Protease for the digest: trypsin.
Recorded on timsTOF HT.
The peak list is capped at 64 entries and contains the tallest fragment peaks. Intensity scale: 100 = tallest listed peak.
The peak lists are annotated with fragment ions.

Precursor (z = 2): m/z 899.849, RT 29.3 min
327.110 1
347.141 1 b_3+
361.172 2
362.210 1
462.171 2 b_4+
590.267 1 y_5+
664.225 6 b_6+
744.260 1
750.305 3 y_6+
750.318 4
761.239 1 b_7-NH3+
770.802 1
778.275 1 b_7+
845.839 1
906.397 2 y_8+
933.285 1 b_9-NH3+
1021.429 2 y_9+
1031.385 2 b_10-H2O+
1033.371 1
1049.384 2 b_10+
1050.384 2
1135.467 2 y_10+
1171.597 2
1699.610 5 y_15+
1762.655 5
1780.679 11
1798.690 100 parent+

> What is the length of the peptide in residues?
16 residues in total.

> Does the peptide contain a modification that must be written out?
Yes, report carbamidomethylation on C2 and carbamidomethylation on C11.

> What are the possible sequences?
1) VC(cam)SDSDNDGVC(cam)DNVDK: 0.99

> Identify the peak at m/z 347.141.
What appears at m/z 347.141 is b_3+, namely the first 3 residues (VCS), charge 1+.

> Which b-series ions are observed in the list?
b3, b4, b6, b7 and b10.

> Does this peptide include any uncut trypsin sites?
No.

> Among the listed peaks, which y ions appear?
y5, y6, y8, y9, y10 and y15.